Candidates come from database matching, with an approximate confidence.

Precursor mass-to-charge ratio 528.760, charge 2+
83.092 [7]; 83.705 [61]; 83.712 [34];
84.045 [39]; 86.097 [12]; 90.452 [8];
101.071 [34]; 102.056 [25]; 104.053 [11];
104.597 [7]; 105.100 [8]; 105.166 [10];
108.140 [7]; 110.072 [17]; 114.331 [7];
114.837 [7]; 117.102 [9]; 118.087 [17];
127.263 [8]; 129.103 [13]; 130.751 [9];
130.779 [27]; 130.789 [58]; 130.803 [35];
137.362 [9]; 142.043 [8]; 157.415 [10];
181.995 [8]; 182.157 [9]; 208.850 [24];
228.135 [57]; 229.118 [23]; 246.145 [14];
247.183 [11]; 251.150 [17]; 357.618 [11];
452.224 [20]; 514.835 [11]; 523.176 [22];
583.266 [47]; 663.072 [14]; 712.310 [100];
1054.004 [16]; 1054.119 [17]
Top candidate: HLSNMEVQV
Posterior probability: 0.99
Elemental formula: C44H73N13O15S
Matched intensity: 47%
Bond coverage: 6 of 8
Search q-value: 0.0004
Measured neutral mass: 1055.505 Da
Peaks accounted for:
immonium E-H2O: 84.045
immonium L/I: 86.097
immonium Q: 101.071
immonium E: 102.056
immonium M: 104.053
immonium H: 110.072
y_1: 118.087
y_2-H2O: 228.135
y_2-NH3: 229.118
y_2: 246.145
b_2: 251.150
b_4: 452.224
b_5: 583.266
b_6: 712.310

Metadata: The sample was sourced from Homo sapiens. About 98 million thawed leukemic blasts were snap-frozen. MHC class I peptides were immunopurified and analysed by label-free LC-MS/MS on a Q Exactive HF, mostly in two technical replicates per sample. Sample conditions: material: leukemic blasts; clinical group: acute myeloid leukemia; extract: MHC class I peptides. These are peptides measured without any protease digest. The peptides were measured on Q Exactive HF.